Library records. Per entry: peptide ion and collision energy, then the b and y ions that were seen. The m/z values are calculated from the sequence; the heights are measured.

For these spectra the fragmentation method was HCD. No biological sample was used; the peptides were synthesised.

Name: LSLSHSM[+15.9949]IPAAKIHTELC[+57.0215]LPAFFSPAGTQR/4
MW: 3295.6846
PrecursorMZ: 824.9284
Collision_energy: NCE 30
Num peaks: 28
175.119 17 y(1)
201.123 18 b(2)
315.172 39 y(6)²⁺
358.688 11 y(7)²⁺
443.229 9 b(8)²⁺
461.247 17 y(4)
532.284 21 y(5)
538.298 14 b(5)
589.801 32 y(11)²⁺
625.330 10 b(6)
629.337 100 y(6)
646.343 6 y(12)²⁺
669.345 21 b(18)³⁺
707.039 15 b(19)³⁺
716.369 70 y(7)
763.069 9 b(21)³⁺
772.366 16 b(7)
863.437 64 y(8)
885.450 26 b(8)
923.498 42 b(17)²⁺
1003.514 27 b(18)²⁺
1010.505 31 y(9)
1060.056 46 b(19)²⁺
1081.542 18 y(10)
1144.100 11 b(21)²⁺
1178.595 34 y(11)
1217.635 14 b(22)²⁺
1291.679 10 y(12)

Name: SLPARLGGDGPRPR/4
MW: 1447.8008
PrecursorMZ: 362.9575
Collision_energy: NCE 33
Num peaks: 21
136.589 1 y(2)²⁺
175.119 6 y(1)
201.123 6 b(2)
214.640 1 y(3)²⁺
263.166 2 y(4)²⁺
272.172 10 y(2)
291.677 100 y(5)²⁺
349.191 1 y(6)²⁺
360.872 1 y(10)³⁺
377.701 1 y(7)²⁺
384.551 15 y(11)³⁺
406.212 4 y(8)²⁺
416.902 49 y(12)³⁺
454.597 1 y(13)³⁺
462.749 6 b(10)²⁺
462.754 6 y(9)²⁺
511.275 1 b(11)²⁺
525.326 1 y(4)
576.323 1 y(11)²⁺
582.347 1 y(5)
811.417 1 y(8)

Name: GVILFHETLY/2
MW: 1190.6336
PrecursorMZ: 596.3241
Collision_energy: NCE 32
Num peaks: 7
182.081 100 y(1)
270.181 15 b(3)
295.165 9 y(2)
662.314 9 y(5)
796.435 12 b(7)
897.483 27 b(8)
922.467 17 y(7)

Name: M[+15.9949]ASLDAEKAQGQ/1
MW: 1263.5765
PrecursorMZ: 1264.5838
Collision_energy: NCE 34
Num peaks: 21
147.076 7 y(1)
204.098 9 y(2)
219.080 55 b(2)
306.112 24 b(3)
332.156 8 y(3)
403.194 10 y(4)
419.196 7 b(4)
531.289 100 y(5)
534.223 29 b(5)
605.260 16 b(6)
660.331 29 y(6)
731.368 27 y(7)
734.303 15 b(7)
846.395 15 y(8)
862.398 9 b(8)
933.435 33 b(9)
959.479 5 y(9)
1046.511 12 y(10)
1061.493 13 b(10)
1117.548 7 y(11)
1118.515 3 b(11)